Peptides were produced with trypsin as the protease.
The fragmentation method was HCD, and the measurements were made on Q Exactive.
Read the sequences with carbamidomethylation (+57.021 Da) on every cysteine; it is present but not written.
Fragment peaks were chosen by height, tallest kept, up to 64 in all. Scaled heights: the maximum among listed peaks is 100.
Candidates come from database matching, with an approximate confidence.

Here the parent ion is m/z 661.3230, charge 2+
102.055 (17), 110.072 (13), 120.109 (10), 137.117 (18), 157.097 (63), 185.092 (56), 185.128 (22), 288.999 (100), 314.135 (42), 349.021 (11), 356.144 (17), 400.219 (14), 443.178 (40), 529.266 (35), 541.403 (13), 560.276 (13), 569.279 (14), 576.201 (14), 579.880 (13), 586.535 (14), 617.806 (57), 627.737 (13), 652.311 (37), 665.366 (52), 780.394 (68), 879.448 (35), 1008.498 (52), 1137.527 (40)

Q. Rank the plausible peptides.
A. SPEEVDK[Label:13C(6)15N(2)]ESQR[Label:13C(6)15N(4)] (0.99)

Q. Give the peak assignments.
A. 102.055 (imm(E)); 157.097 (a2); 185.092 (b2); 185.128 (y1); 314.135 (b3); 356.144 (int PEE); 400.219 (y3); 443.178 (b4); 529.266 (y4); 560.276 (y9-H2O(2+)); 569.279 (y9(2+)); 617.806 (y10(2+)); 652.311 (precursor-H2O(2+)); 665.366 (y5); 780.394 (y6); 1008.498 (y8); 1137.527 (b10)

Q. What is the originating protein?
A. Nestin (NES, P48681, Homo sapiens), residues 905 to 915.